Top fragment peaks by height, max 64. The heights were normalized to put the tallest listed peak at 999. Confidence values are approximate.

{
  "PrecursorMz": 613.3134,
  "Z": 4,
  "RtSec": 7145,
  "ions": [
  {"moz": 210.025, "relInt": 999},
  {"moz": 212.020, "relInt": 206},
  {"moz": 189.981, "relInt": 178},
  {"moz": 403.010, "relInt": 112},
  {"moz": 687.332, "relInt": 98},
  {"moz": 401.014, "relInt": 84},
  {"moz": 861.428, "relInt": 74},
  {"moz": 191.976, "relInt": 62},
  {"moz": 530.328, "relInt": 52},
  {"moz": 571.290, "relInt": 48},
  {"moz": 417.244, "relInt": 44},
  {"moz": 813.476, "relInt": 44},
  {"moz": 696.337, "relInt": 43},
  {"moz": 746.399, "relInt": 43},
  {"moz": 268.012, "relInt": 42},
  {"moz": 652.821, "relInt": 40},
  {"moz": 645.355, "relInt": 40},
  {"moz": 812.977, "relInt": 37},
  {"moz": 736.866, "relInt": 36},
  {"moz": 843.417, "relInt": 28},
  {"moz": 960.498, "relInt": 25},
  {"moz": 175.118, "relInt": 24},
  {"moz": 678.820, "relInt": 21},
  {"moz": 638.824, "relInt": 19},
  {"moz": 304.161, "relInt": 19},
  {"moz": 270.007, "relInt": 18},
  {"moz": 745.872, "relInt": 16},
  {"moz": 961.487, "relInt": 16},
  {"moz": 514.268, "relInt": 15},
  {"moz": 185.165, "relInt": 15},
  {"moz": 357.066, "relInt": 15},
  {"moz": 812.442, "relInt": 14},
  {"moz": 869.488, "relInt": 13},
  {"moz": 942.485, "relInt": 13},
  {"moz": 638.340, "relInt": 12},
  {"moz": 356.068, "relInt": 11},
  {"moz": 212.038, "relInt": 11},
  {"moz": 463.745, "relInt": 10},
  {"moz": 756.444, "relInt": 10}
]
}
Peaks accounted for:
* 175.118 = y1 +R
* 304.161 = y2 +E
* 417.244 = y3 +I
* 530.328 = y4 +L
* 645.355 = y5 +D
* 746.399 = y6 +T
* 861.428 = y7 +D
* 960.498 = y8 +V
* 812.442 = b6
* 463.745 = b7²⁺ +N
* 514.268 = b8²⁺ +T
* 571.290 = b9²⁺ +N
* 652.821 = b10²⁺ +Y
* 696.337 = b11²⁺ +S
* 745.872 = b12²⁺ +V
* 843.417 = y7-H2O
* 942.485 = y8-H2O
* 687.332 = b11-H2O²⁺
* 736.866 = b12-H2O²⁺
Assignment: LLREYHNTNYSVVDTDLIER (0.99)
Formula: C107H168N30O36
Share of listed intensity explained: 26%
Bonds covered: 14 of 19
Measured neutral mass: 2449.224 Da

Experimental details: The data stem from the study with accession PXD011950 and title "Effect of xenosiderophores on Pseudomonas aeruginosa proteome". Sample organism: Pseudomonas aeruginosa PAO1. Proteins were digested with trypsin. Source instrument: Q Exactive.